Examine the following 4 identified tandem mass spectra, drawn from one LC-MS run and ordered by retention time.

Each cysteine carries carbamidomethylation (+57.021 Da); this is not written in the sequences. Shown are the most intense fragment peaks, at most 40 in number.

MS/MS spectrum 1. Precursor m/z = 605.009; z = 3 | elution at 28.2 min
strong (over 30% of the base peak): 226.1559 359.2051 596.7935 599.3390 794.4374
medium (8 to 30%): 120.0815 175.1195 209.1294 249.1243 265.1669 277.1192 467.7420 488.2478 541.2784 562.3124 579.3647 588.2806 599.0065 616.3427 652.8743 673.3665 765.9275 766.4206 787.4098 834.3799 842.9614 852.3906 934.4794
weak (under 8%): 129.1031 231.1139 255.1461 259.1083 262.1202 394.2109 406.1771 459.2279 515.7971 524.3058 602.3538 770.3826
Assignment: KPGPETGVPQSRPPIPR - confident, 99%
Peak annotations: y1+ 175.12 | b2-NH3+ 209.13 | b2+ 226.16 | y2-NH3+ 255.15 | b3-H2O+ 265.17 | y9-NH3++ 515.80 | y9++ 524.31 | y16+++ 562.31 | y5+ 579.36 | parent-H2O+++ 599.01 | parent-NH3+++ 599.34 | y11++ 602.35 | y12++ 652.87 | y14++ 765.93 | b8+ 766.42 | y15++ 794.44 | y16++ 842.96

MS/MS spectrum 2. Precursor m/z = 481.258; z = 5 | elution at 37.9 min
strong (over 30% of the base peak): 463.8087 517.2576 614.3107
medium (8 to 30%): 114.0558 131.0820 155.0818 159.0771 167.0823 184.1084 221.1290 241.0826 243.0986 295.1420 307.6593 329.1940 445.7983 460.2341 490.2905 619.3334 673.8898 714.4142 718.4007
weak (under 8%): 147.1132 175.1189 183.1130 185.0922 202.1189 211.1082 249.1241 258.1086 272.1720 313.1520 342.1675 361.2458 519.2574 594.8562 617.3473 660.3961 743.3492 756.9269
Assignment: SAVARPPRPGPFLPSQEPGMGPR with an M+1 precursor - fairly confident, 90%
Peak annotations: a2+ 131.08 | internal-PG 155.08 | b2+ 159.08 | internal-PS-H2O 167.08 | y1+ 175.12 | internal-PS 185.09 | internal-QE 258.11 | y2+ 272.17 | internal-PSQ-H2O 295.14 | y6++ 307.66 | internal-PSQ 313.15 | y3+ 329.19 | y4+ 460.23 | y5+ 517.26 | y6+ 614.31 | b12++ 617.35 | b13++ 673.89 | y7+ 743.35 | b15-H2O++ 756.93

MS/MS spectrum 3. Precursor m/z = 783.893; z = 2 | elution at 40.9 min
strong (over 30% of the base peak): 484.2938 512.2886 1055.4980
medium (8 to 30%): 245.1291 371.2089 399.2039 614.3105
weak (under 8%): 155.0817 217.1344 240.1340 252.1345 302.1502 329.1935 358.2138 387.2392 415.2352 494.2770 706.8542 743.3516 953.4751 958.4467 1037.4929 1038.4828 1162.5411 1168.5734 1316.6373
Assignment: PGPFLPSQEPGMGPR - confident, 99%
Peak annotations: b2+ 155.08 | internal-PF-CO 217.13 | internal-PF 245.13 | b3+ 252.13 | internal-GPF 302.15 | y3+ 329.19 | internal-PFL 358.21 | a4+ 371.21 | b4+ 399.20 | internal-GPFL 415.24 | a5+ 484.29 | b5-H2O+ 494.28 | b5+ 512.29 | y6+ 614.31 | y13++ 706.85 | y7+ 743.35 | b9+ 953.48 | y9+ 958.45 | y10-H2O+ 1037.49 | y10+ 1055.50 | y11+ 1168.57

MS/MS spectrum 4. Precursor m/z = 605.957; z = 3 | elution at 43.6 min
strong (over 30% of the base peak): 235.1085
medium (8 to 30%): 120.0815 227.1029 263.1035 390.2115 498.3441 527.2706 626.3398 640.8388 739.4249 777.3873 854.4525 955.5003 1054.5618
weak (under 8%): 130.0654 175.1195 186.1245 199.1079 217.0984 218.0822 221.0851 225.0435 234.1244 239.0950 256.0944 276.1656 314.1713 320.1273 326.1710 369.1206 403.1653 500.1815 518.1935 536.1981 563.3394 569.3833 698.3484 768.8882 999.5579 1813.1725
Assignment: N[Deamidated]FGTDPEVTDLVHNTR - confident, 99%
Peak annotations: imm(F) 120.08 | y1+ 175.12 | internal-PE-CO 199.11 | internal-PE 227.10 | a2+ 235.11 | b2+ 263.10 | y2+ 276.17 | b3+ 320.13 | internal-PEV 326.17 | y3+ 390.21 | b4-H2O+ 403.17 | b5-H2O+ 518.19 | y4+ 527.27 | b5+ 536.20 | y5+ 626.34 | y11++ 640.84 | y12++ 698.35 | y6+ 739.42 | y14++ 777.39 | y7+ 854.45 | y8+ 955.50 | y9+ 1054.56

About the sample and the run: The sample analysed here came from Homo sapiens. Proteins were cut into peptides with trypsin. Fragmentation = HCD.